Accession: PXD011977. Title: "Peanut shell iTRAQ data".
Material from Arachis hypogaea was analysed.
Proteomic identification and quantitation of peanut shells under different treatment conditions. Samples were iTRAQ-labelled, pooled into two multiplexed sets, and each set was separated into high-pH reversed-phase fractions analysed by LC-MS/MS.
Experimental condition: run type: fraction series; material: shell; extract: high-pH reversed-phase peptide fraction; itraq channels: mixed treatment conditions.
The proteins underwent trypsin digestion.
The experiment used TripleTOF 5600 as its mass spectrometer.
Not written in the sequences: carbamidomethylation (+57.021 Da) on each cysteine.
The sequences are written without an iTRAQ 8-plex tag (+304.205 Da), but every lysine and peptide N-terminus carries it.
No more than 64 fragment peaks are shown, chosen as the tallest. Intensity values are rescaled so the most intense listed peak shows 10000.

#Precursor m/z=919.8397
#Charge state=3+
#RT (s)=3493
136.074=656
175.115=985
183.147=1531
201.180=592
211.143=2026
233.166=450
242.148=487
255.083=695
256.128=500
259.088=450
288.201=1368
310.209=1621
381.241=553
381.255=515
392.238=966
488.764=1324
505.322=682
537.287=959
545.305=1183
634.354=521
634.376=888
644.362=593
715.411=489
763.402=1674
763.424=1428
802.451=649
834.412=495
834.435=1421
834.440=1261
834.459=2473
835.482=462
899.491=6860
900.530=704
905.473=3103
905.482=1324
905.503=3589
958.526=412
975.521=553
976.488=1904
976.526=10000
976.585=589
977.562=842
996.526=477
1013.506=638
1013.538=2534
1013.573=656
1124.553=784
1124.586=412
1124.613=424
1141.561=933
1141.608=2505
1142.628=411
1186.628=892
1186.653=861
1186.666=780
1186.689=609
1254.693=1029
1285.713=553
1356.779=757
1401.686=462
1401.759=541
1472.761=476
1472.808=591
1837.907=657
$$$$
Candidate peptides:
#1 SLEEAAAPLVAFLQNPSAVQELR [99%]
Elemental formula: C116[13C]7H201N32[15N]O38; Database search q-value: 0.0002; Protein match: Eukaryotic translation initiation factor 3 subunit E (Ahy_A03g015513, A0A445E0S1); Position in protein: 84-106; Protein's organism: Arachis hypogaea; Precursor neutral mass: 2756.497 Da; Order taken from the database: P8-L9, Q20-E21, L22-R23
Identified fragments: 288.201 (y2); 545.305 (y4); 644.362 (y5); 715.411 (y6); 802.451 (y7); 899.491 (y8); 1013.538 (y9); 1141.608 (y10); 1254.693 (y11); 1401.759 (y12); 1472.808 (y13); 392.238 (b1); 505.322 (b2); 634.376 (b3); 763.424 (b4); 834.459 (b5); 905.482 (b6); 976.526 (b7); 1186.666 (b9); 1285.713 (b10); 1356.779 (b11); 996.526 (y9-17); 1124.586 (y10-17); 958.526 (b7-18); 211.143 (int PL); 242.148 (int LQ); 256.128 (int PSA)